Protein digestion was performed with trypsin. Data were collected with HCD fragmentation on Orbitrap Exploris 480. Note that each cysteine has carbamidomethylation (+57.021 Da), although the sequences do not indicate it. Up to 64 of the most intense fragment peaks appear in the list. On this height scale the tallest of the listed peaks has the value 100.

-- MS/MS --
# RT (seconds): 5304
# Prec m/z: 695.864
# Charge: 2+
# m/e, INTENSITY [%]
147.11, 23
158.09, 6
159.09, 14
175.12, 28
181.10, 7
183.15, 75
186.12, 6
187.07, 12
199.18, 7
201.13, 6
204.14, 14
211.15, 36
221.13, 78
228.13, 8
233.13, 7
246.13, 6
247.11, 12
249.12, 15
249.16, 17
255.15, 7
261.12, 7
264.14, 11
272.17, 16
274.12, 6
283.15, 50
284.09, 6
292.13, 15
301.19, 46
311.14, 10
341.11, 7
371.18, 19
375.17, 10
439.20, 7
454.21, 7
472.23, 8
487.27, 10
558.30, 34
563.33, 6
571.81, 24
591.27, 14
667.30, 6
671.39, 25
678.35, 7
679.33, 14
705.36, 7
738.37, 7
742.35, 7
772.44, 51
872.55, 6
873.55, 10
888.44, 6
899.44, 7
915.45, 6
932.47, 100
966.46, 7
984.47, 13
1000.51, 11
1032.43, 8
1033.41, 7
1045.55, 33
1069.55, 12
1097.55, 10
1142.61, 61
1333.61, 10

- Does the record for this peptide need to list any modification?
  No, there is none to report.

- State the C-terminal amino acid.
  R (arginine).

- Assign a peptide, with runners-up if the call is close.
  TFPLCTIANTPR (99%)

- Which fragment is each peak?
  * 175.12 = y1
* 272.17 = y2
* 487.27 = y4
* 558.30 = y5
* 671.39 = y6
* 772.44 = y7
* 932.47 = y8
* 1045.55 = y9
* 1142.61 = y10
* 571.81 = y10^2
* 249.12 = b2
* 158.09 = y1-17
* 255.15 = y2-17
* 915.45 = y8-17
* 221.13 = a2
* 183.15 = internal-PL-28
* 211.15 = internal-PL
* 274.12 = internal-LC
* 371.18 = internal-PLC
* 472.23 = internal-PLCT

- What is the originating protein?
  NEDD8-activating enzyme E1 catalytic subunit (A0A8R1WJ63), residues 211 to 222.

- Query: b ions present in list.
  b2.

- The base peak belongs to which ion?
  The ion observed at m/z 932.47 is y8. It represents the last 8 residues (CTIANTPR), charge 1+.